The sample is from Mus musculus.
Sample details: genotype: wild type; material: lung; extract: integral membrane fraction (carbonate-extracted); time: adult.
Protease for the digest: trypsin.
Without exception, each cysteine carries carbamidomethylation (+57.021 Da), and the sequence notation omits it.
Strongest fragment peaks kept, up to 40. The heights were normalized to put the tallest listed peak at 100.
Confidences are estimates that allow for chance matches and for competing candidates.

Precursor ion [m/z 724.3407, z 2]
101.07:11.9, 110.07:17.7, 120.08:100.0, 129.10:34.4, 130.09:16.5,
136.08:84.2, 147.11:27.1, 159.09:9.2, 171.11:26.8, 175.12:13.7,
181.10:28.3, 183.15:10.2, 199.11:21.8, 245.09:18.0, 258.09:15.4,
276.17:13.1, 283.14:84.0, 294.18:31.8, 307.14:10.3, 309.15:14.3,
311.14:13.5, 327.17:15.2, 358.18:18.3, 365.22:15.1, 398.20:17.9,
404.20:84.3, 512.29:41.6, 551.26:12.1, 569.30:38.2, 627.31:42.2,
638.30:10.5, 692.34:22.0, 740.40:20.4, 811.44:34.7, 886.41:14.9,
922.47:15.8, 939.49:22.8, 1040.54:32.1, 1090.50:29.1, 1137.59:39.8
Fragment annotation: 147.11 y_1+, 307.14 y_2+, 404.20 y_3+, 551.26 y_4+, 638.30 y_5+, 886.41 y_7+, 1090.50 y_9+, 245.09 b_2+, 358.18 b_3+, 129.10 y_1-H2O+, 130.09 y_1-NH3+, 181.10 b_2-CH4SO+, 294.18 b_3-CH4SO+, 692.34 parent-CH4SO++, 120.08 imm. F
Best match: M[+15.9949]PLGFTFSFPCK
Match probability: 0.99
Mods: oxidation on M1
Elemental formula: C68H98N14O17S2
Calculated monoisotopic mass: 1446.6676 Da
Error: -0.5 ppm
Share of listed intensity explained: 41%
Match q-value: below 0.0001
Precursor neutral mass: 1446.667 Da
Order taken from the database: M1-P2, G4-F5, T6-F7